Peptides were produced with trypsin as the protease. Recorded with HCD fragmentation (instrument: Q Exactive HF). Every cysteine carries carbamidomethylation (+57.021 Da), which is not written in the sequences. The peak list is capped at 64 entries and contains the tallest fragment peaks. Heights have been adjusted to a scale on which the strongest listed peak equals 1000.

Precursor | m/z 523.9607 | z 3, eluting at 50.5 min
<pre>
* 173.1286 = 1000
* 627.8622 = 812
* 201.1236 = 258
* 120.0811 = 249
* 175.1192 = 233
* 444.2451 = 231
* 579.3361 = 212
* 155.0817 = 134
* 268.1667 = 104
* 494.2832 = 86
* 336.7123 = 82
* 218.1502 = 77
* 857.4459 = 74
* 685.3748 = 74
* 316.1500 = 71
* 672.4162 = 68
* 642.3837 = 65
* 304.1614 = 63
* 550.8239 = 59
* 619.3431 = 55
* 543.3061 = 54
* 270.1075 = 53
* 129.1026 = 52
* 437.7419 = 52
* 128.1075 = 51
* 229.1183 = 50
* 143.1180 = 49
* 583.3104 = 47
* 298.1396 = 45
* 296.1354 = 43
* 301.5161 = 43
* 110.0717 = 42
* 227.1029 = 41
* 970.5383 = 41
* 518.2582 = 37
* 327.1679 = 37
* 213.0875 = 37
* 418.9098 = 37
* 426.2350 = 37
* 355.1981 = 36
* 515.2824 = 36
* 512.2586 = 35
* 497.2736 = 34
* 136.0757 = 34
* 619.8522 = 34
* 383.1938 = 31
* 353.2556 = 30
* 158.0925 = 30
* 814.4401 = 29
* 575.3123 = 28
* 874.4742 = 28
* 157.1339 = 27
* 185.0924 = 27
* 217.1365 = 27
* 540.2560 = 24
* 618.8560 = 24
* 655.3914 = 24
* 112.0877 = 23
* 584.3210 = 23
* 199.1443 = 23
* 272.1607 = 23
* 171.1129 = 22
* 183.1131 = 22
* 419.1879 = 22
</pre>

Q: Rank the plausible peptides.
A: SLDPGLLSDEVLRR
Estimated probability: 99%

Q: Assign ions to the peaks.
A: 112.0877 immonium R-NH3 | 143.1180 int. GL-CO | 155.0817 int. PG | 158.0925 y(1)-NH3 | 171.1129 int. GL | 173.1286 a(2) | 175.1192 y(1) | 183.1131 b(2)-H2O | 185.0924 int. DP-CO | 201.1236 b(2) | 213.0875 int. DP | 229.1183 int. LD | 268.1667 int. PGL | 270.1075 int. DPG | 298.1396 b(3)-H2O | 316.1500 b(3) | 336.7123 y(5)++ | 383.1938 int. LDPG | 418.9098 y(11)+++ | 437.7419 y(7)++ | 494.2832 y(8)++ | 550.8239 y(9)++ | 579.3361 y(10)++ | 583.3104 b(6) | 618.8560 y(11)-H2O++ | 619.3431 y(11)-NH3++ | 627.8622 y(11)++ | 655.3914 y(5)-NH3 | 672.4162 y(5) | 685.3748 y(12)++ | 857.4459 y(7)-NH3 | 874.4742 y(7) | 970.5383 y(8)-NH3